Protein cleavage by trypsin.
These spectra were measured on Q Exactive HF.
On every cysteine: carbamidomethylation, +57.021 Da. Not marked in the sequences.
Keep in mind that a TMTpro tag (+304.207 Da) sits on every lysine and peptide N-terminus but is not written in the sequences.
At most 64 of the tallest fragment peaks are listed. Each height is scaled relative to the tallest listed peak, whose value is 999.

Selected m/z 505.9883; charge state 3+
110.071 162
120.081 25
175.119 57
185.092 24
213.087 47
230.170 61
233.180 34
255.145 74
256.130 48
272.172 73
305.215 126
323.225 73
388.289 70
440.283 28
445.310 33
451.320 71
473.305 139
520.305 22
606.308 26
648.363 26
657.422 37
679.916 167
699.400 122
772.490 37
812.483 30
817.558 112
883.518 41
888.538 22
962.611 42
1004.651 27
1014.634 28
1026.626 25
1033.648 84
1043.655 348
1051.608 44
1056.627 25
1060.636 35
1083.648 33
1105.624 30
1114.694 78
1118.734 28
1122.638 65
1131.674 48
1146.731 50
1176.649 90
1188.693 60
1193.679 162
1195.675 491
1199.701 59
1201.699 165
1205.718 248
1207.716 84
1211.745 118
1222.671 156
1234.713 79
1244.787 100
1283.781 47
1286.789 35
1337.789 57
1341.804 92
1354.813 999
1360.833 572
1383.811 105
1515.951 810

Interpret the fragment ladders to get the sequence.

A neutral mass of 1514.943 Da follows from the precursor at m/z 505.9883 with charge 3+.

We read the y series from the C-terminus, starting from water plus a proton (19.018):
y1 175.119: +156.101 = R
y2 272.172: +97.053 = P
y4 817.558: +545.386 = a mass that would fit K(+304.21) + L/I
y6 1043.655: +226.097 = a mass that would fit E + P
y7 1114.694: +71.039 = A
Going from the last y ion to the whole peptide (MH+): 401.26 = P with the terminal +304.21

b-ion ladder, read starting at the N-terminus, from a single proton (1.007):
b2 473.305: +472.298 = a mass that would fit A + P, after taking off the terminal +304.21
b4 699.400: +226.095 = a mass that would fit E + P
b5 812.483: +113.083 = L/I
b6 1244.787: +432.304 = K(+304.21)
Whole peptide (MH+, less water) minus the last b ion: 253.15 = a mass that would fit P + R

Together the steps give PA<226.095>LKPR, with each open stretch written as its mass. Each L may be isoleucine.

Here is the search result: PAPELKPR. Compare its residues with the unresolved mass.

PE accounts for the 226.095 gap (calc. 226.095).
Whole peptide: calculated 1514.943 Da, measured 1514.943.

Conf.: 99%
Annotation:
175.119	y1
272.172	y2
817.558	y4
1043.655	y6
1114.694	y7
473.305	b2
699.400	b4
812.483	b5
1244.787	b6
255.145	y2-17
1026.626	y6-17
445.310	a2
1515.951	p
305.215	tag ion